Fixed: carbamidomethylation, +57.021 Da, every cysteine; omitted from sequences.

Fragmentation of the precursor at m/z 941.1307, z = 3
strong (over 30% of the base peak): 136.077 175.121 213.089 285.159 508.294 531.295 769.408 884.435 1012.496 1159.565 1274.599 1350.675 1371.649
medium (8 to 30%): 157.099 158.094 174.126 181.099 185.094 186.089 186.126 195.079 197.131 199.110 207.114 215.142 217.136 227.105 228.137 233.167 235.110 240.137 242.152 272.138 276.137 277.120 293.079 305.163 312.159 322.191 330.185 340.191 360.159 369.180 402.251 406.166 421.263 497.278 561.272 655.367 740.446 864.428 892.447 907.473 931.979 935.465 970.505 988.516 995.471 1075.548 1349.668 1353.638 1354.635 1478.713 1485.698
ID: VGQFEEGKLSFLNPDFQDNFSVFR picked at isotope +1
Certainty: 85%
Close rivals: anything else [15%]
Modified residues: none
Elemental formula: C130H186N32O39
Monoisotopic mass: 2819.3555 Da
Bond coverage: 17 of 23
Precursor neutral mass: 2820.370 Da (M+1 peak)
Residues the ladder does not order: V1-G2, F4-E5, E6-L9, F11-L12
Peak assignments:
ion	m/z
y1+	175.121
y2+	322.191
y3+	421.263
y4+	508.294
y5+	655.367
y6+	769.408
y7+	884.435
y8+	1012.496
y9+	1159.565
y10+	1274.599
y11+	1371.649
y12+	1485.698
b2+	157.099
b3+	285.159
b5+	561.272
b9+	988.516
b10+	1075.548
y1-NH3+	158.094
y2-NH3+	305.163
y8-NH3+	995.471
y11-H2O+	1353.638
y11-NH3+	1354.635
y14-H2O++	864.428
b9-H2O+	970.505
int(PD-CO)	185.094
int(GQ)	186.089
int(GK)	186.126
int(SF-CO)	207.114
int(PD)	213.089
int(LN)	228.137
int(SF)	235.110
int(QF)	276.137
int(FE)	277.120
int(PDF)	360.159
int(FEE)	406.166

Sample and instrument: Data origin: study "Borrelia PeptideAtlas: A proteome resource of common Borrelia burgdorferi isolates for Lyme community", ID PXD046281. The sample was sourced from Borreliella burgdorferi. Sample details: strain: B31; time: stationary phase; method: Q Exactive.